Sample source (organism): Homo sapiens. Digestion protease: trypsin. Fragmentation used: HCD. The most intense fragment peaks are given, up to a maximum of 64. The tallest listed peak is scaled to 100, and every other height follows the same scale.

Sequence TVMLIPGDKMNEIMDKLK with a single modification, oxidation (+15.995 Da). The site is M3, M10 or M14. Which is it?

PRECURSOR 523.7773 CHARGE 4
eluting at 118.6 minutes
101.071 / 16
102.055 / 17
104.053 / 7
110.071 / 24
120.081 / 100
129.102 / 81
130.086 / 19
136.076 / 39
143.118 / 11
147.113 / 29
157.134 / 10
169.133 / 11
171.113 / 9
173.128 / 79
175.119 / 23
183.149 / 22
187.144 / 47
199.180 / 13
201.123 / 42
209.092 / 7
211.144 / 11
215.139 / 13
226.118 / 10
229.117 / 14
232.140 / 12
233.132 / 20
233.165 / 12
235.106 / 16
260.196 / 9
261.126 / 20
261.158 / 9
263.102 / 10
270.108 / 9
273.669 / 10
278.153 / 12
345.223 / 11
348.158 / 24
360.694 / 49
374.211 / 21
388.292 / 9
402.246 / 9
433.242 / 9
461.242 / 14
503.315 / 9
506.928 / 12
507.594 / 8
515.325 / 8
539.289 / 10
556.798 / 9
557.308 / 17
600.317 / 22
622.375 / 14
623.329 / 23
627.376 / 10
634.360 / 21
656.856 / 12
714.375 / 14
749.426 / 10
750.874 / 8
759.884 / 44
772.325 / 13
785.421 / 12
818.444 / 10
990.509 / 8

The modification is placed on M3, which gives TVM[+15.9949]LIPGDKMNEIMDKLK. Modification at M3 explains b3 at 348.158, b4 at 461.242 and y13^2+ at 759.884; modification at M10 does not. A fit to b3 at 348.158, y5 at 634.360 and y13^2+ at 759.884 is obtained with M3 and not with M14.

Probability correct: 99%
Ion assignments: E immonium 102.06, M immonium 104.05, y1-H2O 129.10, y1-NH3 130.09, y1 147.11, a2 173.13, b2 201.12, y2 260.20, internal PGD 270.11, b3 348.16, internal M[+15.9949]LI 374.21, y3 388.29, b4 461.24, y4 503.32, y13^3+ 506.93, y5 634.36, y13-H2O^2+ 750.87, y13^2+ 759.88